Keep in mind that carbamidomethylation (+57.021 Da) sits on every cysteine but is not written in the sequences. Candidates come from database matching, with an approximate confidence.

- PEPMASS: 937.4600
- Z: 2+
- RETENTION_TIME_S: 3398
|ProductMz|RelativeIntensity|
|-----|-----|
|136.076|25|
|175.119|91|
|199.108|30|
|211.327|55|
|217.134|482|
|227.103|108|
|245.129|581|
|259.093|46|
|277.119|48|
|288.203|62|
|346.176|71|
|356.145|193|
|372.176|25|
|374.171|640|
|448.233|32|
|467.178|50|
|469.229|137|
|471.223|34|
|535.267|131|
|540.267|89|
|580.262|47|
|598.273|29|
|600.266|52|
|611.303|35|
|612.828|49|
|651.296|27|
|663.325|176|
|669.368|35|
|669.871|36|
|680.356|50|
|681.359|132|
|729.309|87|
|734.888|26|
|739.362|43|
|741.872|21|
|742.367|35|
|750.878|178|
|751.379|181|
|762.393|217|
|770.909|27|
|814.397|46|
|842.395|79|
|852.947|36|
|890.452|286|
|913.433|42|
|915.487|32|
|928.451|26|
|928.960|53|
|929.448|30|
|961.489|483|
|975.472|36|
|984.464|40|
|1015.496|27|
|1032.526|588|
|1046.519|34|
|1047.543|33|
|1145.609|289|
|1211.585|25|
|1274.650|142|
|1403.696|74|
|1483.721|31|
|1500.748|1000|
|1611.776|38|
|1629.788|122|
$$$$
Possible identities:
1. PFEPEELAAQVQSCLR 99%
Modifications: only the fixed ones
Theoretical neutral mass: 1872.9040 Da
Bonds covered: 14 of 15
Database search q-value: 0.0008
Protein match: NarL subfamily (slr1909, P73104)
Neutral mass: 1872.905 Da
Interpreted peaks: y1 = 175.119, int. EP-CO = 199.108, a2 = 217.134, int. EP = 227.103, b2 = 245.129, int. EE = 259.093, int. FE = 277.119, y2 = 288.203, a3 = 346.176, int. EPE = 356.145, int. EEL = 372.176, b3 = 374.171, y3 = 448.233, int. PEEL = 469.229, b4 = 471.223, y4 = 535.267, int. PEELA = 540.267, b5 = 600.266, int. PEELAA = 611.303, y5 = 663.325, b6 = 729.309, y13-H2O^2+ = 741.872, y13-NH3^2+ = 742.367, y13^2+ = 750.878, y13^2+ 13C = 751.379, y6 = 762.393, a7 = 814.397, b7 = 842.395, y7 = 890.452, b8 = 913.433, precursor-H2O^2+ = 928.451, precursor-H2O^2+ 13C = 928.960, y8 = 961.489, b9 = 984.464, y9-NH3 = 1015.496, y9 = 1032.526, y10 = 1145.609, b11 = 1211.585, y11 = 1274.650, y12 = 1403.696, y13-NH3 = 1483.721, y13 = 1500.748, y14-H2O = 1611.776, y14 = 1629.788

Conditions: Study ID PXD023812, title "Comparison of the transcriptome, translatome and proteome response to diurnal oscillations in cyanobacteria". Organism: Synechocystis sp. PCC 6803 substr. GT-I. Experimental condition: strain: PCC 6803 substrain GT-I; material: cells; medium: BG-11; setting: turbidostat photobioreactor, artificial day-night light regime, 7% CO2. Digested with trypsin. The peptide ions were fragmented by HCD; the mass spectrometer was Q Exactive HF.